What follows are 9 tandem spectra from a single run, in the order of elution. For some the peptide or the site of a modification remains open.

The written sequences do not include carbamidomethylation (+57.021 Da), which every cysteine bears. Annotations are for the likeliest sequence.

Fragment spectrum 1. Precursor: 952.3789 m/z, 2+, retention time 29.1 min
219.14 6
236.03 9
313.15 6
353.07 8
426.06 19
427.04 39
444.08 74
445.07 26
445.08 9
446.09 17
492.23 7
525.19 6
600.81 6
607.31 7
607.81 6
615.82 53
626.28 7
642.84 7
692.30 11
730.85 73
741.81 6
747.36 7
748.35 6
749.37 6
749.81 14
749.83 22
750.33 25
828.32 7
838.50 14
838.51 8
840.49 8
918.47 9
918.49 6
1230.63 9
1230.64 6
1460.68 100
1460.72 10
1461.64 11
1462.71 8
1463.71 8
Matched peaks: no ion series assigned
Proposed peptide: unknown

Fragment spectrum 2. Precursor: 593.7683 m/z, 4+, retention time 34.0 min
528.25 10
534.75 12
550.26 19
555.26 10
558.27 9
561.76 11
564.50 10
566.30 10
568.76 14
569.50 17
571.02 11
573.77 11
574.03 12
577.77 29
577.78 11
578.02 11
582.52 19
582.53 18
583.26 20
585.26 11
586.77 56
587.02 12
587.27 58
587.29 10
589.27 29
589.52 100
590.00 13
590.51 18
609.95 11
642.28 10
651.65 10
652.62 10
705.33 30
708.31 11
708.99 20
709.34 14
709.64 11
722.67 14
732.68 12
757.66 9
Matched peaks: no ion series assigned
Proposed peptide: no confident match

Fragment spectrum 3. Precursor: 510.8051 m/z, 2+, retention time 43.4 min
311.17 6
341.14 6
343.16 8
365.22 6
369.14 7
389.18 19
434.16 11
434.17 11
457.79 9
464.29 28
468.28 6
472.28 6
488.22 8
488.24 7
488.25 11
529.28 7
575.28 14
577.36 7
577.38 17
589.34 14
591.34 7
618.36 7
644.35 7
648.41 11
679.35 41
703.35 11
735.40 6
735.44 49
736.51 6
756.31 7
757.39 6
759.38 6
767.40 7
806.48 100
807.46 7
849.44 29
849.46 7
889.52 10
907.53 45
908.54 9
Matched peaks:
mz,ion
365.22,y3
464.29,y4
648.41,y6
735.44,y7
806.48,y8
907.53,y9
889.52,y9-H2O
Proposed peptide: LTASALVFAK - 0.99
Matched intensity: 42% | Order not fixed by the main ion series: A5-L6, F8-K10

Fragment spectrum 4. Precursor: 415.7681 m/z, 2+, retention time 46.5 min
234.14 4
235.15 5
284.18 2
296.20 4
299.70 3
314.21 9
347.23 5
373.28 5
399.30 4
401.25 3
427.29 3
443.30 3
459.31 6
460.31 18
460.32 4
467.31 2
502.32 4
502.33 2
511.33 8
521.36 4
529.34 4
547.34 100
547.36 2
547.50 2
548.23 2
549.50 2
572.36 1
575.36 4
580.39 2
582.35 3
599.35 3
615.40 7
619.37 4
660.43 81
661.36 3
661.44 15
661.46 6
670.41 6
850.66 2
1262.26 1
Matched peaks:
mz,ion
234.14,y2
347.23,y3
460.31,y4
547.34,y5
660.43,y6
529.34,y5-H2O
296.20,LIS-H2O internal
314.21,LIS internal
427.29,LISI internal
Proposed peptide: GLISILSK - 0.90
Matched intensity: 66% | Order not fixed by the main ion series: G1-L2, S7-K8

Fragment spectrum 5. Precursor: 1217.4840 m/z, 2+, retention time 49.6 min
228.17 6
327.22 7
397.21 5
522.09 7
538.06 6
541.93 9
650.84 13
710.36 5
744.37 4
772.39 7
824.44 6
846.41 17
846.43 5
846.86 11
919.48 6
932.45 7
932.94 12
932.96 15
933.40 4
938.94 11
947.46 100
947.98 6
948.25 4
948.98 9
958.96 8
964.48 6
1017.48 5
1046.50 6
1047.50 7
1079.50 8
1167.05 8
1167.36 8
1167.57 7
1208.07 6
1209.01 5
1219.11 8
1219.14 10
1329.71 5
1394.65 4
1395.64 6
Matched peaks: no ion series assigned
Proposed peptide: no peptide assigned

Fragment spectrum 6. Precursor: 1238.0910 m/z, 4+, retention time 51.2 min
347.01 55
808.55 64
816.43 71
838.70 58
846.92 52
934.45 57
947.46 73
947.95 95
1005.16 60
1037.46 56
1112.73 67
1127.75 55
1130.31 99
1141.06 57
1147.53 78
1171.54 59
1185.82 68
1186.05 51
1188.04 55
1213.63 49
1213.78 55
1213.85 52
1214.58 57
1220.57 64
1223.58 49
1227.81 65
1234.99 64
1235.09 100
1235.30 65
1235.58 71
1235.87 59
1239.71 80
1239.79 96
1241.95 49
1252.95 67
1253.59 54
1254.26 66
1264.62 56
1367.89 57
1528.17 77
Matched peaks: no ion series assigned
Proposed peptide: none found

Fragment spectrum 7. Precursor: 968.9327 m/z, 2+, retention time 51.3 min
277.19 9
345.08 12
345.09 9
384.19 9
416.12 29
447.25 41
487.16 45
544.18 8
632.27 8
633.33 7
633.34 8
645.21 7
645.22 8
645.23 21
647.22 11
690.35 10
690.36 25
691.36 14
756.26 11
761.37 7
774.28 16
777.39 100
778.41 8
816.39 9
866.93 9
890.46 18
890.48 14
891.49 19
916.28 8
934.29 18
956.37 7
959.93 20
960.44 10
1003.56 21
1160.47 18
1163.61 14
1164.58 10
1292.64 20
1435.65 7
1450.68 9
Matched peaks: no ion series assigned
Proposed peptide: not identified

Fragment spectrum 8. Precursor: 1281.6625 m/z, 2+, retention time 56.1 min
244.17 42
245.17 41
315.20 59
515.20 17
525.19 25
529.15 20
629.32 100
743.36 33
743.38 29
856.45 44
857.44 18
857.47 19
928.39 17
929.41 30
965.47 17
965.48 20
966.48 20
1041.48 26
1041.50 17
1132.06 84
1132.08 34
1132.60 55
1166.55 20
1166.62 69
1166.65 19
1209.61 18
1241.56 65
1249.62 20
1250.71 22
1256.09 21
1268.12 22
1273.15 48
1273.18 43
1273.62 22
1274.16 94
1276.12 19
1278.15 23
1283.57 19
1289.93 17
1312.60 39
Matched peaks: no ion series assigned
Proposed peptide: unknown

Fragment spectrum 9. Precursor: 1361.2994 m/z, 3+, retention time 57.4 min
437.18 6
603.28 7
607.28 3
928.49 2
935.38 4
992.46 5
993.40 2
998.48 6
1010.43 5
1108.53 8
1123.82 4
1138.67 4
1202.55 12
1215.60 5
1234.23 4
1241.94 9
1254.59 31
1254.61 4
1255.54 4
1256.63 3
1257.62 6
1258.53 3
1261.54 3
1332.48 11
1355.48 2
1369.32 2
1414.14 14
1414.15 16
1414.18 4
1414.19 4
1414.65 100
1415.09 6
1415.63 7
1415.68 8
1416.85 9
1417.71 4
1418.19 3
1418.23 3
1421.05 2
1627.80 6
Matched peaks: no ion series assigned
Proposed peptide: no peptide assigned

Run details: The sample comes from Candidatus Lokiarchaeum ossiferum. Experimental condition: material: formaldehyde-crosslinked cell lysate; treatment: anti-Lokiactin antibody pull-down; extract: immunoprecipitation, on-bead digest. The digest was prepared with trypsin. Tandem mass spectra were obtained on timsTOF HT.